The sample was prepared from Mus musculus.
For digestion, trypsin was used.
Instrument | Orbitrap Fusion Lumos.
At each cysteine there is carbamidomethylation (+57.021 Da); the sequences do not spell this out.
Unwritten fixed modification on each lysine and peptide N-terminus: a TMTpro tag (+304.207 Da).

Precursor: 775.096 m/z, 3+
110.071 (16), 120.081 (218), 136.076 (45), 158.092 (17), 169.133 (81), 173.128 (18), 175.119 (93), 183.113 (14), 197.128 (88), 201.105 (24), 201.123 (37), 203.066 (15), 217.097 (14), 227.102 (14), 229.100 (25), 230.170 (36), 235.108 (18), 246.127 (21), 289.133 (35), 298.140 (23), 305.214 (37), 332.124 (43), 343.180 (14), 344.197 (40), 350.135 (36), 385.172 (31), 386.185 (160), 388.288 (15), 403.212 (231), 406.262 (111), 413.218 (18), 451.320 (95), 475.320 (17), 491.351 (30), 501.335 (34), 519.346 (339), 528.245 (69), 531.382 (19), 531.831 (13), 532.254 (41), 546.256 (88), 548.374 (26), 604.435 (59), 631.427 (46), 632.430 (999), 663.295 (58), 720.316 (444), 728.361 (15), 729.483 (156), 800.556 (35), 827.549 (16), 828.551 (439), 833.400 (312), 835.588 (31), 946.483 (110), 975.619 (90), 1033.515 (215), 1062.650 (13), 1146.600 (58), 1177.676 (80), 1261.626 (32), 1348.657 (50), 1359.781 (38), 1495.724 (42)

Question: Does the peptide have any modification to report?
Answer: No modifications to list.

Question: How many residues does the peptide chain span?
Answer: Residue count: 18.

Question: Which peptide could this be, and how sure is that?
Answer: TIIPVFSDLSILGMEPMR (confident)

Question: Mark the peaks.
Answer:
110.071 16 ?
120.081 218 immonium F
136.076 45 ?
158.092 17 y1-NH3
169.133 81 PV-CO internal
173.128 18 LS-CO internal
175.119 93 y1
183.113 14 LS-H2O internal
197.128 88 PV internal
201.105 24 PM-CO internal
201.123 37 LS internal
203.066 15 SD internal
217.097 14 FS-H2O internal
227.102 14 EP internal
229.100 25 PM internal
230.170 36 ?
235.108 18 FS internal
246.127 21 ?
289.133 35 y2-NH3
298.140 23 ?
305.214 37 intact tag
332.124 43 FSD-H2O internal
343.180 14 ?
344.197 40 PVF internal
350.135 36 FSD internal
385.172 31 ?
386.185 160 y3-NH3
388.288 15 ?
403.212 231 y3
406.262 111 b1
413.218 18 ?
451.320 95 ?
475.320 17 ?
491.351 30 a2
501.335 34 b2-H2O
519.346 339 b2
528.245 69 ?
531.382 19 ?
531.831 13 ?
532.254 41 y4
546.256 88 PVFSD internal
548.374 26 ?
604.435 59 a3
631.427 46 ?
632.430 999 b3
663.295 58 y5
720.316 444 y6
728.361 15 ?
729.483 156 b4
800.556 35 a5
827.549 16 ?
828.551 439 b5
833.400 312 y7
835.588 31 ?
946.483 110 y8
975.619 90 b6
1033.515 215 y9
1062.650 13 b7
1146.600 58 y10
1177.676 80 b8
1261.626 32 y11
1348.657 50 y12
1359.781 38 b10-H2O
1495.724 42 y13